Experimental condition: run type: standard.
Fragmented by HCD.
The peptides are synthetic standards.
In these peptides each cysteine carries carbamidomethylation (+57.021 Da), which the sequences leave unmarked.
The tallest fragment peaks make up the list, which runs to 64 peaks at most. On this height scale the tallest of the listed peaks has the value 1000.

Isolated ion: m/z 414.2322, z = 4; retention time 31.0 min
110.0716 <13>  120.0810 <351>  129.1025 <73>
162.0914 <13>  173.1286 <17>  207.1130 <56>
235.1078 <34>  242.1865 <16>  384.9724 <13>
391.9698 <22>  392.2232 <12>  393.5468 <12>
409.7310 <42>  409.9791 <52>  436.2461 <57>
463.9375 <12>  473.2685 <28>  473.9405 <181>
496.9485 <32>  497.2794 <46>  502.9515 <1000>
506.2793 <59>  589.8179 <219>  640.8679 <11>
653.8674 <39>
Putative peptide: FSIKPQRIEQISHA
P(correct): 0.90
Molecular formula: C74H120N22O21
Calculated monoisotopic mass: 1652.8998 Da
Mass error: -0.1 ppm
Observed mass: 1652.900 Da
Stretches of unproven order: P5-A14
Peak identities:
- 589.8179: y10++
- 393.5468: y10+++
- 653.8674: y11++ +K
- 436.2461: y11+++
- 473.9405: y12+++ +I
- 502.9515: y13+++ +S
- 235.1078: b2 +FS
- 207.1130: a2
- 409.7310: precursor-H2O++++
- 409.9791: precursor-NH3++++
- 242.1865: int. IK
- 110.0716: Imm-H
- 120.0810: Imm-F